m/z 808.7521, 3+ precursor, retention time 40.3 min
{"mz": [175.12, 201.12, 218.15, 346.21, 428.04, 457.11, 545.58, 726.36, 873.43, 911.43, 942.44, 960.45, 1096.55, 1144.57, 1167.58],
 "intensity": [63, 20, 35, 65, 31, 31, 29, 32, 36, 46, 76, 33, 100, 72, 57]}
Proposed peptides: {"GEGARGMTLSIALAGKGQHQDAGAK": "90%"}
Elemental formula: C100H170N34O34S; Theoretical neutral mass: 2423.2339 Da; Bond coverage: 9 of 24; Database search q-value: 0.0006
Fragment ions: 201.12 -> y2-NH3, 218.15 -> y2, 346.21 -> y4, 726.36 -> y7, 873.43 -> b9, 911.43 -> y9, 942.44 -> b10-H2O, 960.45 -> b10, 1096.55 -> y11, 1144.57 -> b12, 1167.58 -> y12

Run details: Proteomics-type runs of Bacillus samples. Enzymatic digestion was performed using trypsin.